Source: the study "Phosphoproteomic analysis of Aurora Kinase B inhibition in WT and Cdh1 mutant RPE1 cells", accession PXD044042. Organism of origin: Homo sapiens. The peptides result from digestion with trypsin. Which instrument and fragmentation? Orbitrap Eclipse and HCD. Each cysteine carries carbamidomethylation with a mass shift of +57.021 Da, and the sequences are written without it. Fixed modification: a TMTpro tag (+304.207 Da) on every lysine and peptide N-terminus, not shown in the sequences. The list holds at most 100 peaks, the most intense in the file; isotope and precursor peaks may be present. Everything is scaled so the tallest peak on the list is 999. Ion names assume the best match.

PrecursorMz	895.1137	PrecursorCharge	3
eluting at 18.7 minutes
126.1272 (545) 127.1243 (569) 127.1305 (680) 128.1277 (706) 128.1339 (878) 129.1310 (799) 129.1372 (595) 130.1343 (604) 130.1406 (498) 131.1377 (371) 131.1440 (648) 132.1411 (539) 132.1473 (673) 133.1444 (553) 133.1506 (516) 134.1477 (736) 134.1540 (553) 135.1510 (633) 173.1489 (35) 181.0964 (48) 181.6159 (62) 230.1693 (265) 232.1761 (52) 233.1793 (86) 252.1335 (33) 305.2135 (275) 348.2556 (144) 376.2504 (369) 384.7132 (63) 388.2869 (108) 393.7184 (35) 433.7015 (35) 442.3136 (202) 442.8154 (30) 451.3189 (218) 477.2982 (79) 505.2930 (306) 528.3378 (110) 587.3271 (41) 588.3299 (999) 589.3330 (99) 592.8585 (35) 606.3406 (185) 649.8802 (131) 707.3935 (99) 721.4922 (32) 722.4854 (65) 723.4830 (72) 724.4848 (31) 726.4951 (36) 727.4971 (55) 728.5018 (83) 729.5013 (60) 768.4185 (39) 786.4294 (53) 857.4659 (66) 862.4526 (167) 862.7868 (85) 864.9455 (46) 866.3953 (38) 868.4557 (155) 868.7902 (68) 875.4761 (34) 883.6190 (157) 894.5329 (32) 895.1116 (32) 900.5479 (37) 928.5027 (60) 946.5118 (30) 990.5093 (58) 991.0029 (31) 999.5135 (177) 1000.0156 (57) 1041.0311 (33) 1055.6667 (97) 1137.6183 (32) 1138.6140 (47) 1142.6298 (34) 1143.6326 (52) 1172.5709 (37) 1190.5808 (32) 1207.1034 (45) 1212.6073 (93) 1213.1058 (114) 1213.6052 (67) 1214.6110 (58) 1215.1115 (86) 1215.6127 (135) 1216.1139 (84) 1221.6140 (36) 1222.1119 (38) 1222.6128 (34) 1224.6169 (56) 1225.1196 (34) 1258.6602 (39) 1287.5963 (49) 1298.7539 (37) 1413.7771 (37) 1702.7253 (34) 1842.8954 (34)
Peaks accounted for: 451.3189 (y1 +K), 883.6190 (y2 +K), 442.3136 (y2^2+), 1055.6667 (y4 +GD), 528.3378 (y4^2+), 592.8585 (y5^2+ +E), 1298.7539 (y6 +N), 649.8802 (y6^2+), 1413.7771 (y7 +D), 707.3935 (y7^2+), 864.9455 (y10^2+ +AED), 999.5135 (y13^2+ +PTA), 376.2504 (b1 +A), 505.2930 (b2 +E), 990.5093 (y13-H2O^2+), 1041.0311 (y14-H3PO4^2+), 588.3299 (b3-H3PO4), 786.4294 (b5-H3PO4), 866.3953 (b5-H2O), 857.4659 (b6-H3PO4), 928.5027 (b7-H3PO4), 1172.5709 (b9-H3PO4), 1287.5963 (b10-H3PO4), 1702.7253 (b14-H3PO4), 348.2556 (a1), 477.2982 (a2), 862.4526 (precursor-H3PO4^3+), 895.1116 (precursor^3+), 305.2135 (cleaved tag), 126.1272 (tag reporter), 127.1243 (tag reporter), 127.1305 (tag reporter), 128.1277 (tag reporter), 128.1339 (tag reporter), 129.1310 (tag reporter), 129.1372 (tag reporter), 130.1343 (tag reporter), 130.1406 (tag reporter), 131.1377 (tag reporter), 131.1440 (tag reporter), 132.1411 (tag reporter), 132.1473 (tag reporter), 133.1444 (tag reporter), 133.1506 (tag reporter), 134.1477 (tag reporter), 134.1540 (tag reporter), 135.1510 (tag reporter), 442.8154 (y2^2+ M+1), 589.3330 (b3-H3PO4 M+1), 862.7868 (precursor-H3PO4^3+ M+1), 991.0029 (y13-H2O^2+ M+1), 1000.0156 (y13^2+ M+1)
Best hit: AET(ph)PTAAEDDNEGDKK
Estimated confidence: tentative
Close rivals: AETPT(ph)AAEDDNEGDKK (tentative)
Too few site-determining ions to place the modification firmly.
Source protein: Eukaryotic translation initiation factor 5B (EIF5B, O60841)
Residues: 299-314
Protein's organism: Homo sapiens
Observed mass: 2682.319 Da